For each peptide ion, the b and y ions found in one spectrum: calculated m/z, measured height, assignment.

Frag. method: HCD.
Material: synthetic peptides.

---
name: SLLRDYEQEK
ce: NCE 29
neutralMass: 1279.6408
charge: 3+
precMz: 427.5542
data:
  147.113: 10  # y1
  201.123: 10  # b2
  276.155: 4  # y2
  404.214: 3  # y3
  484.228: 7  # y7 2+
  533.257: 2  # y4
  540.770: 100  # y8 2+
  585.336: 1  # b5
  597.312: 15  # y9 2+
  696.320: 2  # y5
  811.347: 3  # y6

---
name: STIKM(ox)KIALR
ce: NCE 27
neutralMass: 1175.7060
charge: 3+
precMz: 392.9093
data:
  175.119: 13  # y1
  189.087: 20  # b2
  236.666: 6  # y4 2+
  288.203: 11  # y2
  300.713: 2  # y5 2+
  353.202: 3  # b6 2+
  359.240: 100  # y3
  374.231: 10  # y6 2+
  409.744: 9  # b7 2+
  430.266: 5  # b4
  438.278: 46  # y7 2+
  472.324: 30  # y4
  494.820: 58  # y8 2+
  545.344: 12  # y9 2+
  577.301: 3  # b5
  600.419: 8  # y5
  705.396: 6  # b6
  747.455: 7  # y6
  875.549: 1  # y7

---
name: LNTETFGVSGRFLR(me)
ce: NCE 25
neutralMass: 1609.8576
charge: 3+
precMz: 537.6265
data:
  228.134: 16  # b2
  329.182: 4  # b3
  375.224: 2  # y6 2+
  453.269: 9  # y8 2+
  526.804: 15  # y9 2+
  577.327: 42  # y10 2+
  641.849: 26  # y11 2+
  692.373: 100  # y12 2+
  749.394: 38  # y13 2+

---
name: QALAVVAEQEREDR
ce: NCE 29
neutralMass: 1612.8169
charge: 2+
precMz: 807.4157
data:
  175.119: 100  # y1
  200.103: 31  # b2
  290.146: 47  # y2
  313.187: 34  # b3
  384.224: 27  # b4
  419.188: 6  # y3
  483.293: 17  # b5
  566.273: 4  # y9 2+
  575.290: 7  # y4
  615.807: 10  # y10 2+
  651.326: 7  # y11 2+
  707.868: 23  # y12 2+
  832.391: 5  # y6
  1032.470: 16  # y8
  1131.539: 12  # y9
  1195.643: 5  # b11
  1301.644: 5  # y11
  1324.686: 26  # b12
  1439.713: 58  # b13

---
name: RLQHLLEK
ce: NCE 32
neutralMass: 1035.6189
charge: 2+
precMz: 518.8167
data:
  147.113: 60  # y1
  268.159: 42  # b4 2+
  270.192: 3  # b2
  276.155: 63  # y2
  324.701: 100  # b5 2+
  381.243: 55  # b6 2+
  389.239: 39  # y3
  398.251: 15  # b3
  445.764: 77  # b7 2+
  502.324: 15  # y4
  535.310: 93  # b4
  639.382: 6  # y5
  648.394: 75  # b5
  761.478: 94  # b6
  890.521: 68  # b7